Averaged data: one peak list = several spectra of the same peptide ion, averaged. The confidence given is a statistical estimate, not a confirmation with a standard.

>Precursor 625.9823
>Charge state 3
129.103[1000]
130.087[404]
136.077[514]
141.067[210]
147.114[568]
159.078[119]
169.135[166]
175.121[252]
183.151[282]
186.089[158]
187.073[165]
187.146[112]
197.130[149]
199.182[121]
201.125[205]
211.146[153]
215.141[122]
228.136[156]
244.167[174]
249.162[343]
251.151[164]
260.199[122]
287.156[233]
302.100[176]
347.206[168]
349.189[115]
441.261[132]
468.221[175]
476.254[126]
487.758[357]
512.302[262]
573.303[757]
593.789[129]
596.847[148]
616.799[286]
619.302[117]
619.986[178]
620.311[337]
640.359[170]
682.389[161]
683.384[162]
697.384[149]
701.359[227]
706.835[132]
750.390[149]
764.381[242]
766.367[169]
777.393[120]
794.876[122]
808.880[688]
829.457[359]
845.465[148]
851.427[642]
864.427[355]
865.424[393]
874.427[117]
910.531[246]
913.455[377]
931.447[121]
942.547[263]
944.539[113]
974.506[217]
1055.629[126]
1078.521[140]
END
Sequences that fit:
1. NRGLAQGTDVSFGSFGLK and a sodium ion in place of a proton (+21.982 Da), position not fixed by the fragments, near certain, 99%
Protein match: Large ribosomal subunit protein uL16 (rplP, P0ADY7)
Location: 17-34
Protein's organism: Escherichia coli
Fragment assignments: 129.10 -> y1-H2O, 808.88 -> b16++, 147.11 -> y1, 136.08 -> b2++, 130.09 -> y1-NH3, 865.42 -> b17++, 620.31 -> p-NH3+++, 512.30 -> b5, 619.99 -> p-H2O+++, 468.22 -> b9++, 640.36 -> b6, 766.37 -> y15-NH3++, 697.38 -> b7, 1078.52 -> y10, 441.26 -> b4, 706.84 -> b14++, 260.20 -> y2, 794.88 -> y16-NH3++, 349.19 -> b7++

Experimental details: Sample: Escherichia coli. The method of fragmentation was HCD.